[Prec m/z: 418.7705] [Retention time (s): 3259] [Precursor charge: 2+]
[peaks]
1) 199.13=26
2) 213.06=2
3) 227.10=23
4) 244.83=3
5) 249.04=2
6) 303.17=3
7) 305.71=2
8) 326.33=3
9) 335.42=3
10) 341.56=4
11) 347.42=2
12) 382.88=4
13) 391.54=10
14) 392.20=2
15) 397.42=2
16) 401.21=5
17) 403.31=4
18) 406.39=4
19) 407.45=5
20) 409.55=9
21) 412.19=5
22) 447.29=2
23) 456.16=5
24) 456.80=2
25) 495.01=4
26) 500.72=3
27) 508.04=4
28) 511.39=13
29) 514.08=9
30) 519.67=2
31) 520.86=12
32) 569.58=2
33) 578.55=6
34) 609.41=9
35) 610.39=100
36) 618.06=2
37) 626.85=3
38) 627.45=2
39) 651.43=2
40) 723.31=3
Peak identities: 397.42 is y3 +LEK[Label:13C(6)15N(2)], 511.39 is y5 +GG, 610.39 is y6 +V, 723.31 is y7 +I, 227.10 is b2 +LI, 326.33 is b3 +V, 199.13 is a2, 409.55 is p-H2O++
Best candidate: LIVGGLEK[Label:13C(6)15N(2)] [0.98]
Elemental formula: C32[13C]6H69N7[15N]2O11
Monoisotopic mass: 835.5259 Da
Precursor mass error: +0.7 ppm
Matched intensity: 58%
Cleavages seen: 4 of 7
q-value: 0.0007
Observed mass: 835.526 Da
Residues whose order the peaks leave open: L6-K8

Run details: Source organism: Staphylococcus aureus subsp. aureus str. Newman. The proteins had been digested by trypsin. Fragmentation by CID. Fragments were measured at unit resolution, so match them within 0.5 m/z.